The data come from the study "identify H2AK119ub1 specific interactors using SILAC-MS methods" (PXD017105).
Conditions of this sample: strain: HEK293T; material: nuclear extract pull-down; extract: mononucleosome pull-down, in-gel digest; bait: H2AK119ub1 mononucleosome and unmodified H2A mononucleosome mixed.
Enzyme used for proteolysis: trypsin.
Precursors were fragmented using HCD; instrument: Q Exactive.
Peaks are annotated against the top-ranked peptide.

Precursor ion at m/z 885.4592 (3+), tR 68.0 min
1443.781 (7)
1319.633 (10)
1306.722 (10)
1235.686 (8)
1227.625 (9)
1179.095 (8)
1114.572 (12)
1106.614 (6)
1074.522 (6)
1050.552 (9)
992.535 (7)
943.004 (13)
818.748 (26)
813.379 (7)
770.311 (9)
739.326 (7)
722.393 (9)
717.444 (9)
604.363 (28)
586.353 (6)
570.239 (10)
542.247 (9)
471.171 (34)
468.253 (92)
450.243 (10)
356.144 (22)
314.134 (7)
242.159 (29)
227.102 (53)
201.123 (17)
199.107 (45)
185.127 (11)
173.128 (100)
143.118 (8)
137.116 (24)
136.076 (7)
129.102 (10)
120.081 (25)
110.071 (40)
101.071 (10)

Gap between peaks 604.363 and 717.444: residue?
Gap of 113.081 observed, consistent with residue mass 113.084 for leucine or isoleucine (L/I).

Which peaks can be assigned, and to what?
173.128 a(2)+ | 468.253 y(4)+ | 227.102 PE internal | 199.107 PE-CO internal | 110.071 H immonium | 471.171 PEED internal | 242.159 y(2)+ | 604.363 y(5)+ | 818.748 y(21)+++ | 120.081 F immonium | 137.116 y(1)-H2O+ | 356.144 PEE internal | 201.123 b(2)+ | 943.004 y(16)++ | 1114.572 y(19)++ | 570.239 PEEDV internal | 101.071 Q immonium | 450.243 y(4)-H2O+ | 1306.722 y(11)+ | 717.444 y(6)+ | 722.393 y(12)++ | 1227.625 y(21)++ | 1235.686 y(10)+ | 1179.095 y(20)++ | 992.535 y(17)++ | 314.134 PES internal | 1443.781 y(12)+ | 586.353 y(5)-H2O+

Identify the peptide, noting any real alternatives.
SLPEEDVAEIQHAEEFLIK(+8)PESK(+8) 99%